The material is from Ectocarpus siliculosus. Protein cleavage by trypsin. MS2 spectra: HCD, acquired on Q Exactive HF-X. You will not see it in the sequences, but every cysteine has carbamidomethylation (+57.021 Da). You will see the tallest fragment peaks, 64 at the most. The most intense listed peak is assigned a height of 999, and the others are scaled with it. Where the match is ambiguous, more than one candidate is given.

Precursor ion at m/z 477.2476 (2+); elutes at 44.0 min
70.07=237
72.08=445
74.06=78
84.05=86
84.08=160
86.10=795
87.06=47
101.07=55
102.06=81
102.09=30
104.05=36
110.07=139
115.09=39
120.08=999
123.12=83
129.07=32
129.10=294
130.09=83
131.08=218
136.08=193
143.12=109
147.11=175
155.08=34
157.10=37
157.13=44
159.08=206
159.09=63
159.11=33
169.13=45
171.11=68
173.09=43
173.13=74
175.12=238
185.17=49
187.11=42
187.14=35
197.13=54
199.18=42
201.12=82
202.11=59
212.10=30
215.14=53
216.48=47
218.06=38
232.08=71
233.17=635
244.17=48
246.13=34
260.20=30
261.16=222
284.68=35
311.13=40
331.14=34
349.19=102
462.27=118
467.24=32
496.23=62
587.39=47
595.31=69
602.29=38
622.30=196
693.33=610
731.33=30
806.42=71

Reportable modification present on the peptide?
Nope.

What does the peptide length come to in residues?
It contains 8 residues.

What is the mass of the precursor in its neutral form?
Taking the proton mass 1.00728 off the m/z and then multiplying by 2 gives 952.481 Da.

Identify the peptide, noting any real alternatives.
FLACISSR, 99%

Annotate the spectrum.
y1 175.12
y3 349.19
y4 462.27
y5 622.30
y6 693.33
y7 806.42
b2 261.16
a2 233.17
int. IS-CO 173.13
int. IS 201.12
int. AC 232.08
immonium L/I 86.10
immonium F 120.08

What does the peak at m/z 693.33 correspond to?
It is y6 at m/z 693.33: the last 6 residues (ACISSR), charge 1+.

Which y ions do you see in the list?
y1, y3, y4, y5, y6 and y7.